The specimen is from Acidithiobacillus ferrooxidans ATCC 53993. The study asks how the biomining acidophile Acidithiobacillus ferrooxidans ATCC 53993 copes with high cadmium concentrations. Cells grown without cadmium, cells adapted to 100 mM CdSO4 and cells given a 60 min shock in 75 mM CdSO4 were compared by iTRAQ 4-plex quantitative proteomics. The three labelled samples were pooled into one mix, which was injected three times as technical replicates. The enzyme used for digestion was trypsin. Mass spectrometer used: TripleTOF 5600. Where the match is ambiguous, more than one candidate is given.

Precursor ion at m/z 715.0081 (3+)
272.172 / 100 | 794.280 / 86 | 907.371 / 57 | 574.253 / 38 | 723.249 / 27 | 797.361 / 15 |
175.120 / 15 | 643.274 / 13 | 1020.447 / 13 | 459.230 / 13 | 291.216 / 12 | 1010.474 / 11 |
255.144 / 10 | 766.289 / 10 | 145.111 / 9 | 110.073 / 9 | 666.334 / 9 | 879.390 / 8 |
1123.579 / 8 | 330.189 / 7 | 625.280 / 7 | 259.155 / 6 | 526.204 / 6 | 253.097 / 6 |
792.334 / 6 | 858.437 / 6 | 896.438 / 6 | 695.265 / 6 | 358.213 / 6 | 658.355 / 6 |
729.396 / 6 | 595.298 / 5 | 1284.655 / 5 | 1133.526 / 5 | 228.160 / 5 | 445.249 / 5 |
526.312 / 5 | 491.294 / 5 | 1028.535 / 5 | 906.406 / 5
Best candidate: [+144.1021]-NAEDC[+45.9877]ALLLNVMAAHDPR
Estimated probability: 99%
Calculated monoisotopic mass: 2142.0142 Da; Matched intensity: 77%; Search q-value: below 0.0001; Protein match: Glutamyl-tRNA(Gln) amidotransferase subunit A (gatA, A0A2W1K098); Taxon: Acidithiobacillus ferrooxidans; Neutral mass: 2142.002 Da; Stretches of unproven order: A14-D16
Marked peaks:
mz,ion
272.17,y2
794.28,b6
907.37,b7
574.25,b4
723.25,b5
797.36,y7
175.12,y1
1020.45,b8
459.23,b3
1010.47,y9
255.14,y2-NH3
145.11,whole tag
110.07,H immonium
666.33,y6
1123.58,y10
330.19,b2
259.16,b1
896.44,y8
595.30,y5
1133.53,b9